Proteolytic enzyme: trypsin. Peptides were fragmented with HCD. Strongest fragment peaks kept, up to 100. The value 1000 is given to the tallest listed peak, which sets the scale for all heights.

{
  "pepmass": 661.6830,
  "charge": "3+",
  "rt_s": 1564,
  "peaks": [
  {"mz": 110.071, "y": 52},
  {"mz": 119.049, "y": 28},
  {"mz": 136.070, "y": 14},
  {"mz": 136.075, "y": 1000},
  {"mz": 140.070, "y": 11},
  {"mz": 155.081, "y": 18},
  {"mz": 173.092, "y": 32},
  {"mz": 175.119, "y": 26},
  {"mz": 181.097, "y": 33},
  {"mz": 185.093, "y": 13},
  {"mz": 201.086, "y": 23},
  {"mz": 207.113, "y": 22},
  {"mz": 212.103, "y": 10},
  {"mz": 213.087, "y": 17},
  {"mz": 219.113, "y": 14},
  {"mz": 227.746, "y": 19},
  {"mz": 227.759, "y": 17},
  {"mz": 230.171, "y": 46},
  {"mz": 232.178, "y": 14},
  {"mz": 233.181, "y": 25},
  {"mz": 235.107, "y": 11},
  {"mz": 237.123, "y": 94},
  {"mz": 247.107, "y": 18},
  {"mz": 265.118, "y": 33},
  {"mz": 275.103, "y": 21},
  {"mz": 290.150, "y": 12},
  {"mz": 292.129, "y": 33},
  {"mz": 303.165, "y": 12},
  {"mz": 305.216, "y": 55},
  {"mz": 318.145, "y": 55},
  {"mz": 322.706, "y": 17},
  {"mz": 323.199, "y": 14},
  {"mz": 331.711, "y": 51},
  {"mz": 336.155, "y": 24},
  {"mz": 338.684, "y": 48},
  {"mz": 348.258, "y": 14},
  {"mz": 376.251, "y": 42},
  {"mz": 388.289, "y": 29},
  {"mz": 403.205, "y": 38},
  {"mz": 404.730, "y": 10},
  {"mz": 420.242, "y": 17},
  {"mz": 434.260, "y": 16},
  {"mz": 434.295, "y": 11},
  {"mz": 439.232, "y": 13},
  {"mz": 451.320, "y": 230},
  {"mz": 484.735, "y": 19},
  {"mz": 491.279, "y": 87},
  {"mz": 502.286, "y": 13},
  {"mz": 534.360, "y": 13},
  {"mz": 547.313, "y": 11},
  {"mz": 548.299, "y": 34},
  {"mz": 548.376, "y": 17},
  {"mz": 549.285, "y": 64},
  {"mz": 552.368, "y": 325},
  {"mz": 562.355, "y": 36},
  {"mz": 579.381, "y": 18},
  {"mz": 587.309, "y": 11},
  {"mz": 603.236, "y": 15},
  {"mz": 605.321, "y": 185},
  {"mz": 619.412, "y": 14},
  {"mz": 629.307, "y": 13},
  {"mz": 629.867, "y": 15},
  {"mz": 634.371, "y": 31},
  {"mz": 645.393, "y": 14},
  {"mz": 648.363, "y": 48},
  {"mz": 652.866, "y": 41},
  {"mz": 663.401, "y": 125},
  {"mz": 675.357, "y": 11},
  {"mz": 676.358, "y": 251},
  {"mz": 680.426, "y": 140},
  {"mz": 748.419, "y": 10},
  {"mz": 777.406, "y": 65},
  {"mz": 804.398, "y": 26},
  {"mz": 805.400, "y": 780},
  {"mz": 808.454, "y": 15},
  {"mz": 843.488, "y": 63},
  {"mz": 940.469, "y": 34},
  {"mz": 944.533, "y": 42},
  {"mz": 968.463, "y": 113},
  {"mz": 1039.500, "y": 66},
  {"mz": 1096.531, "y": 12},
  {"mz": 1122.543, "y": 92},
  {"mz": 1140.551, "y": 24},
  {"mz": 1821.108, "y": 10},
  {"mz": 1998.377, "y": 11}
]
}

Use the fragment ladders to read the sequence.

Neutral precursor mass: 1982.027 Da, from m/z 661.6830 at charge 3+.

Here is the y series, read from the C-terminus and starting from water plus a proton (19.018):
y1 451.320: +432.302 = K(+304.21)
y2 552.368: +101.048 = T
y3 680.426: +128.058 = Q
y4 843.488: +163.062 = Y
y5 944.533: +101.045 = T
MH+ - last y ion: 1038.50 = a stretch that the mass alone does not identify

In the b series, reading runs from the N-terminus and begins at a proton (1.007):
b1 376.251: +375.244 = A with the terminal +304.21
b2 491.279: +115.028 = D
b3 548.299: +57.020 = G
b4 605.321: +57.022 = G
b5 676.358: +71.037 = A
b6 805.400: +129.042 = E
b7 968.463: +163.063 = Y
b8 1039.500: +71.037 = A
b9 1140.551: +101.051 = T

Sequence matched: [TMTpro]-ADGGAEYATYQTK[TMTpro] (theoretical mass 1982.024 Da).

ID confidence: near certain
Assigned peaks: Imm-Y = 136.075; internal AT-H2O = 155.081; internal AT = 173.092; internal AE = 201.086; internal YA-CO = 207.113; internal YA = 235.107; internal TY-CO = 237.123; internal TY-H2O = 247.107; internal TY = 265.118; internal YQ = 292.129; intact tag = 305.216; internal YAT-H2O = 318.145; y3-H2O^2 = 331.711; internal YAT = 336.155; a1 = 348.258; b1 = 376.251; y1-NH3 = 434.295; y1 = 451.320; b2 = 491.279; y2-H2O = 534.360; b3 = 548.299; y2 = 552.368; b4-H2O = 587.309; b4 = 605.321; a5 = 648.363; y3-NH3 = 663.401; b5 = 676.358; y3 = 680.426; a6 = 777.406; y12^2 = 804.398; b6 = 805.400; y4 = 843.488; a7 = 940.469; y5 = 944.533; b7 = 968.463; b8 = 1039.500; b9-H2O = 1122.543; b9 = 1140.551